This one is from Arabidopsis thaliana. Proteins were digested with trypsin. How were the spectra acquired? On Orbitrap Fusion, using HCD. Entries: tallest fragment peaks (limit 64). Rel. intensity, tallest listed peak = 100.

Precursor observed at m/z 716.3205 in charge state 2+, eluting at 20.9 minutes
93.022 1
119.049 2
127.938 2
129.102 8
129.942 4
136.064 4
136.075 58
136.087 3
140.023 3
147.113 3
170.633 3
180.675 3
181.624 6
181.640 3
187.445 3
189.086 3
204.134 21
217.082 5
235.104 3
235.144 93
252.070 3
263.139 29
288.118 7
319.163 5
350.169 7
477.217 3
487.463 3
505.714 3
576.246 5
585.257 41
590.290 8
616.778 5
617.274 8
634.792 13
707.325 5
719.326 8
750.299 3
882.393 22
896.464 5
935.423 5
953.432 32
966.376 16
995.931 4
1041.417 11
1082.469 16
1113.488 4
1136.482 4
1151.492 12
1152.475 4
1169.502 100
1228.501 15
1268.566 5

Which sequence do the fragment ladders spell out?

Precursor (2+) at m/z 716.3205: neutral mass 1430.626 Da.

y series | from C-terminus | start H2O + H+ (19.018):
y1 147.113: +128.095 = K
y2 204.134: +57.021 = G
y3 319.163: +115.029 = D
y5 590.290: +271.127 = a gap (could be D + R, in either order)
y6 719.326: +129.036 = E
y7 882.393: +163.067 = Y
y8 953.432: +71.039 = A
y9 1082.469: +129.037 = E
y10 1169.502: +87.033 = S
y11 1268.566: +99.064 = V
Final y -> MH+: 163.07 = Y

Series: b; read from: N-terminus; start: a proton (1.007):
b2 263.139: +262.132 = a gap (could be V + Y, in either order)
b3 350.169: +87.030 = S
b ion 1113.488: +763.319 = a stretch that the mass alone does not identify
b ion 1228.501: +115.013 = D
Step from the final b ion to the whole peptide (MH+ - H2O): 185.12 = a gap (could be G + K, in either order)

Together the steps give YVSEAYE[271.127 Da]DGK, with each open stretch written as its mass.

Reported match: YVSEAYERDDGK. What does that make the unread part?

RD accounts for the 271.127 gap (calc. 271.128).
Total: 1430.631 Da calculated, 1430.626 Da from the precursor.

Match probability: 0.99
Explained peaks:
129.102  y1-18
136.075  Y immonium
147.113  y1
189.086  int(SE-28)
204.134  y2
217.082  int(SE)
235.144  a2
263.139  b2
288.118  int(SEA)
319.163  y3
350.169  b3
477.217  y8(2+)
576.246  y10-18(2+)
585.257  y10(2+)
590.290  y5
634.792  y11(2+)
707.325  parent-18(2+)
719.326  y6
882.393  y7
935.423  y8-18
953.432  y8
1082.469  y9
1113.488  b9
1151.492  y10-18
1152.475  y10-17
1169.502  y10
1228.501  b10
1268.566  y11